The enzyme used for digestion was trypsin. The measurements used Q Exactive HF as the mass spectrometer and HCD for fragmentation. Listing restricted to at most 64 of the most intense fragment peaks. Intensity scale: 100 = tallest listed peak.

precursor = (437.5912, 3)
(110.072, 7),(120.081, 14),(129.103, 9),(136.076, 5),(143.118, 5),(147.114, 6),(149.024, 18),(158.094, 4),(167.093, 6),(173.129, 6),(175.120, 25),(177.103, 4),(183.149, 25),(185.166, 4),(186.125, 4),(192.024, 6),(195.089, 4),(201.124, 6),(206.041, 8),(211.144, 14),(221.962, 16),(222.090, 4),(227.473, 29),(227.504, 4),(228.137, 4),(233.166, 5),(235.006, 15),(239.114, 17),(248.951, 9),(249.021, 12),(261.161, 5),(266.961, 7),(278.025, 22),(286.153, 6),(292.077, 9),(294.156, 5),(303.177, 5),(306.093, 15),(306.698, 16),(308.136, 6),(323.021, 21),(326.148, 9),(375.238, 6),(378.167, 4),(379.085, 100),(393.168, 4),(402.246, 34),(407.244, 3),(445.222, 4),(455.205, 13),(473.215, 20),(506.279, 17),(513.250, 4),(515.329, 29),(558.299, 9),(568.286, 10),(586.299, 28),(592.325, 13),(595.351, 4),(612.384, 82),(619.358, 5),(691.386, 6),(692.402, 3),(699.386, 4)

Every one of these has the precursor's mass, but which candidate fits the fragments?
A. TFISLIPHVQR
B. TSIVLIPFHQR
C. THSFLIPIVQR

THSFLIPIVQR, candidate C.

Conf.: 99%
Peak identities: 110.072 is imm(H) | 120.081 is imm(F) | 158.094 is y1-NH3 | 175.120 is y1 | 183.149 is int(IP-CO) | 211.144 is int(IP) | 228.137 is int(VQ) | 233.166 is int(FL-CO) | 239.114 is b2 | 261.161 is int(FL) | 286.153 is y2-NH3 | 303.177 is y2 | 306.698 is y5 2+ | 308.136 is b3-H2O | 326.148 is b3 | 402.246 is y3 | 445.222 is a4 | 455.205 is b4-H2O | 473.215 is b4 | 515.329 is y4 | 568.286 is b5-H2O | 586.299 is b5 | 595.351 is y5-NH3 | 612.384 is y5 | 699.386 is b6